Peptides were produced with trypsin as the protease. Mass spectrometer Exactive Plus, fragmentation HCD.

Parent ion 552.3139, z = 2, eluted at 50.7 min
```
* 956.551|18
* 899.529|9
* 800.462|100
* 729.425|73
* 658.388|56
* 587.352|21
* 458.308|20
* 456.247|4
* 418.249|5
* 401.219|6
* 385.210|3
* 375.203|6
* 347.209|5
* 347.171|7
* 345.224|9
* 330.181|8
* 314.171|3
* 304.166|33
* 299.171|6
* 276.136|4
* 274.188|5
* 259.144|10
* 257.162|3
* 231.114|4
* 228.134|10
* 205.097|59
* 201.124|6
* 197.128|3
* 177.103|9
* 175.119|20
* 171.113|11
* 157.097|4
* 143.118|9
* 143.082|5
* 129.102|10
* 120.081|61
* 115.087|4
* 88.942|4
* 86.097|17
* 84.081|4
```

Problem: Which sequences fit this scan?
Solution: FGVAAAELAVR
Confidence: near certain

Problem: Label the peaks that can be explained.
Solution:
86.097 immonium L/I
115.087 int. AA-CO
120.081 immonium F
129.102 int. GV-CO
143.082 int. AA
143.118 int. VA-CO
157.097 int. GV
171.113 int. VA
175.119 y1
177.103 a2
205.097 b2
228.134 int. GVA
257.162 y2-NH3
274.188 y2
299.171 int. GVAA
304.166 b3
314.171 int. AEL
345.224 y3
347.209 a4
375.203 b4
385.210 int. AAEL
458.308 y4
587.352 y5
658.388 y6
729.425 y7
800.462 y8
899.529 y9
956.551 y10

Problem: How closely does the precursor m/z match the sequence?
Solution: The calculated m/z is 552.3140, so the error is -0.2 ppm.